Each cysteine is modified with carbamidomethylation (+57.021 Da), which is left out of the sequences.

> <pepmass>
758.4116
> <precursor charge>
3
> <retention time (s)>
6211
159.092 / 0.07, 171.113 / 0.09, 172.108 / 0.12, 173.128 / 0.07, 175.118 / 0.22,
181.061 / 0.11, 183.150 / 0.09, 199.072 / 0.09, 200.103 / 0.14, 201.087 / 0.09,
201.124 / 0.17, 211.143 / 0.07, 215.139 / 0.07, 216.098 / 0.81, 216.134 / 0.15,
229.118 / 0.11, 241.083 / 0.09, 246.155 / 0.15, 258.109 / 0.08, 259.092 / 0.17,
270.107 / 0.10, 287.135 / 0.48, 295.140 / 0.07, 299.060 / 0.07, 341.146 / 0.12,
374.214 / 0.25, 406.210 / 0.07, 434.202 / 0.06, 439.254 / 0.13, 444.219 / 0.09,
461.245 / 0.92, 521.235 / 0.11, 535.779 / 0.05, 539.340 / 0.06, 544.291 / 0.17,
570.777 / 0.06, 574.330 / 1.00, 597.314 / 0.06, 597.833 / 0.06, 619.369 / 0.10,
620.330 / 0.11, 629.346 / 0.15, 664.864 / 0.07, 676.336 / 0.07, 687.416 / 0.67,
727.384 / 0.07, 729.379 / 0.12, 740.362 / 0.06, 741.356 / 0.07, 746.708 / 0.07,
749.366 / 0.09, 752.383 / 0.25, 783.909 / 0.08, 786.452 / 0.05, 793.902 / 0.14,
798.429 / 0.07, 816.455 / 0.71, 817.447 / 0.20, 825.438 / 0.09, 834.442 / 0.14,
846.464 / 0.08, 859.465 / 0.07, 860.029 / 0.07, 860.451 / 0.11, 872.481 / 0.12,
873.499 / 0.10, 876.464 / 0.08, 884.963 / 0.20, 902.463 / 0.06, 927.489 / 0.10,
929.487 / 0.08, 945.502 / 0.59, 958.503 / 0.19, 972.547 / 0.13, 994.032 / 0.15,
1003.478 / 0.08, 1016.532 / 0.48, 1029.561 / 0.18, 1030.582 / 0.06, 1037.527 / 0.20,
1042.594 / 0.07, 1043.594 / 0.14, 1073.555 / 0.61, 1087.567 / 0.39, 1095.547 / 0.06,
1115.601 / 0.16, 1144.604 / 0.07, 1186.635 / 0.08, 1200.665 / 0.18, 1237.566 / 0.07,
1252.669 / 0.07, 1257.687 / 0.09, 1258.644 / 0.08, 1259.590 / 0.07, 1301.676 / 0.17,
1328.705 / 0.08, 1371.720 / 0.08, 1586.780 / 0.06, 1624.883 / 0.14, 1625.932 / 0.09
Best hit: SQAFSKPILDLGAEELISQAR
Assignment confidence: strong
Mods: none; Chemical formula: C100H165N27O33; Calculated monoisotopic mass: 2272.2063 Da; Explained intensity: 72%; Bonds covered: 18 of 20; Measured neutral mass: 2272.213 Da; Order taken from the database: S1-Q2, P7-I8
Fragment matches:
mz,ion
171.113,internal-LG
172.108,internal-QA-CO
173.128,internal-IS-CO
175.118,y1
183.150,internal-PI-CO
199.072,b2-NH3
200.103,internal-QA
201.087,internal-AE
201.124,internal-IS
211.143,internal-PI
216.098,b2
216.134,internal-SK
229.118,internal-LD
241.083,internal-EE-H2O
246.155,y2
258.109,internal-GAE
259.092,internal-EE
270.107,b3-NH3
287.135,b3
374.214,y3
406.210,a4
434.202,b4
439.254,internal-PILD
444.219,y4-NH3
461.245,y4
521.235,b5
535.779,b10-NH3++
544.291,b10++
574.330,y5
620.330,b12-H2O++
629.346,b12++
664.864,b13++
687.416,y6
729.379,b14++
793.902,b15++
816.455,y7
859.465,b8
927.489,y8-H2O
945.502,y8
972.547,b9
994.032,y18++
1016.532,y9
1029.561,y19++
1073.555,y10
1087.567,b10
1186.635,y11
1200.665,b11
1257.687,b12
1301.676,y12
1328.705,b13
1586.780,b15
1624.883,y15

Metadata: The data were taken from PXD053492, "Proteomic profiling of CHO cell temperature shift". The sample under study is from Cricetulus griseus. Digestion protease: trypsin. These are HCD spectra acquired on Orbitrap Eclipse.